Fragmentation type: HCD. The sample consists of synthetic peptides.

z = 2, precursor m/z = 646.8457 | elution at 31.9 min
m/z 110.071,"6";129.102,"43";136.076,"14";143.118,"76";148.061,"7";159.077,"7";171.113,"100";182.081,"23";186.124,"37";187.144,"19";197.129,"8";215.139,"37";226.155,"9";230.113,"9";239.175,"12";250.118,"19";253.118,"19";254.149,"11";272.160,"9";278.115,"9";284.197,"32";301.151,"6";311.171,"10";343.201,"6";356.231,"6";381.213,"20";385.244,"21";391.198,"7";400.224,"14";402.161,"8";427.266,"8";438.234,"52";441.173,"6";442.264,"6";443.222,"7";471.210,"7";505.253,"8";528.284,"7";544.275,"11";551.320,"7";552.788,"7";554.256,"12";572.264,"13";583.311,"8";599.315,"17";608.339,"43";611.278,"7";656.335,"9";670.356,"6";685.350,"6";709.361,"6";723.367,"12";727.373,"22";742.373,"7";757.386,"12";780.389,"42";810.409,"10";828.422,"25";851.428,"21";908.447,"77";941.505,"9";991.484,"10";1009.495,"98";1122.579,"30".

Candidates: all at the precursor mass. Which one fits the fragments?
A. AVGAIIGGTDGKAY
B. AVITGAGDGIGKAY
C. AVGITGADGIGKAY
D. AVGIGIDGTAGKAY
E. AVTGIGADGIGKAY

Select B (AVITGAGDGIGKAY).

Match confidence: 99%
Fragment ions:
171.113,b2
1009.495,y11
908.447,y10
143.118,a2
438.234,y4
608.339,y6
780.389,y8
186.124,int(GK)
215.139,int(IT)
284.197,b3
1122.579,y12
182.081,y1
385.244,b4
851.428,y9
381.213,y3
187.144,int(IT-28)
253.118,y2
136.076,immonium Y
723.367,y7
254.149,int(ITG-18)
991.484,y11-18
272.160,int(ITG)
230.113,int(TGA)
505.253,y11^2+
197.129,int(IT-18)
552.788,y12-18^2+
742.373,b9
551.320,y5
159.077,int(TG)
442.264,b5
685.350,b8
356.231,int(GIGK)